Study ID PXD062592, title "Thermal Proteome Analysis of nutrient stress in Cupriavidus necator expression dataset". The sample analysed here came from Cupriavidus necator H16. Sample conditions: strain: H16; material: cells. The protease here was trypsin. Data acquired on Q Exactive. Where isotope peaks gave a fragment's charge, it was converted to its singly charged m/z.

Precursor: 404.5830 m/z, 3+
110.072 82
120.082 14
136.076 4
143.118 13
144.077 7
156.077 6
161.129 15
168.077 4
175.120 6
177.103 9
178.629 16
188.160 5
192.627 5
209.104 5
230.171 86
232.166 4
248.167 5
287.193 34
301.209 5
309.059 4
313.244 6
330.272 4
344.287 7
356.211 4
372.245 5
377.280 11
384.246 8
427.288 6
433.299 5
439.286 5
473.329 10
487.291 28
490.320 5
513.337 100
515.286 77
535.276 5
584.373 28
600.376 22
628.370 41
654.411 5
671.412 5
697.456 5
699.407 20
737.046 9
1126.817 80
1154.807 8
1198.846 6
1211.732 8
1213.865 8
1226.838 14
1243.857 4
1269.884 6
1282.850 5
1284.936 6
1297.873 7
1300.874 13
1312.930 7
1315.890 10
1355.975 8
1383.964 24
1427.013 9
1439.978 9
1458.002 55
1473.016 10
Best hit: (+229.16)-GPMLAHK(+229.16) (high, 95%)
Mods: a TMT 6/10/11-plex tag on the N-terminus and a TMT 6/10/11-plex tag on K7; Molecular formula: C49[13C]8H96N12[15N]2O12S; Monoisotopic mass: 1210.7262 Da; Precursor mass error: +0.8 ppm; Share of listed intensity explained: 52%; Protein: Dihydrolipoyl dehydrogenase (odhL, P52992); Protein's organism: Cupriavidus necator
Matched peaks: y2 (513.337), whole tag (230.171), immonium H (110.072), b3 (515.286), b4 (628.370), b1 (287.193), a3 (487.291), y3 (584.373), a4 (600.376), b5 (699.407), b2 (384.246), p (1211.732), y4 (697.456), int. AH (209.104), a5 (671.412)